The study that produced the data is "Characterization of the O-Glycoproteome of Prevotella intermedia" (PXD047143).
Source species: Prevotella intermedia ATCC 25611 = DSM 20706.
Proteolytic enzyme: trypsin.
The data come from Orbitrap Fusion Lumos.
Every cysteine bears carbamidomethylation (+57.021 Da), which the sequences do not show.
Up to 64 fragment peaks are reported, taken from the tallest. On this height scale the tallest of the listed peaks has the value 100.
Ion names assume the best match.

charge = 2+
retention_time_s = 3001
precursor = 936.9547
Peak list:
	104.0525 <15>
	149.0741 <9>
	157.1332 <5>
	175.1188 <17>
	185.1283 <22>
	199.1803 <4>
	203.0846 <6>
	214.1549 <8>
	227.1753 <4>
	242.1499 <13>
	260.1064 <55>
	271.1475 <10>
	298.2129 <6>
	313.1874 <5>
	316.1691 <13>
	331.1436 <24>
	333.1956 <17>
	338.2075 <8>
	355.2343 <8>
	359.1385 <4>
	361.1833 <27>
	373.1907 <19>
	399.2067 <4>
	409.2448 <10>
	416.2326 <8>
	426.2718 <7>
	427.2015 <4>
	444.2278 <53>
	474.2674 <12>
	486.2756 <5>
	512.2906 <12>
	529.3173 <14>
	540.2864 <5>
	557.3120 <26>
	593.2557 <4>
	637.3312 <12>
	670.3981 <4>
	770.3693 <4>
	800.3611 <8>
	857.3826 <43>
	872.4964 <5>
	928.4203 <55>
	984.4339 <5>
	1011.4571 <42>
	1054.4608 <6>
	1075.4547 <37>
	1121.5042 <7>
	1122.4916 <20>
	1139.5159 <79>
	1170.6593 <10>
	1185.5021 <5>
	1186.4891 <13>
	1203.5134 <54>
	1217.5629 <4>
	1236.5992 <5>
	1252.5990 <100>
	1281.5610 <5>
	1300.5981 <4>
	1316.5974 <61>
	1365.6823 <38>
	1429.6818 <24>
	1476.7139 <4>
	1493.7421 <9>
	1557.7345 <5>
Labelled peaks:
ion	m/z
Imm-M	104.0525
a2	157.1332
y1	175.1188
b2	185.1283
int. II-CO	199.1803
int. AM	203.0846
int. QI-CO	214.1549
int. II	227.1753
int. QI	242.1499
int. MQ	260.1064
b3	316.1691
int. AMQ	331.1436
int. QII	355.2343
y3	361.1833
int. MQI	373.1907
a4	416.2326
b4-NH3	427.2015
b4	444.2278
y4	474.2674
int. MQII	486.2756
a5	529.3173
b5-NH3	540.2864
b5	557.3120
y10-H2O^2	593.2557
y5	637.3312
b6	670.3981
y13-H2O^2	770.3693
y6	800.3611
y7	857.3826
y8	928.4203
y9-CH4SO	1011.4571
y9	1075.4547
y10-CH4SO	1139.5159
y10-H2O	1185.5021
y10-NH3	1186.4891
y10	1203.5134
y11-CH4SO	1252.5990
y11	1316.5974
y12-CH4SO	1365.6823
y12	1429.6818
y13-CH4SO	1493.7421
y13	1557.7345
Match: LAMQIIQM[Oxidation]AGM[Dioxidation]YLGER
ID confidence: 90%
Molecular formula: C79H133N21O25S3; Error: +0.3 ppm; Explained intensity: 85%; Bond coverage: 13 of 15; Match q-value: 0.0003; Observed mass: 1871.895 Da; Order taken from the database: L1-A2, G14-E15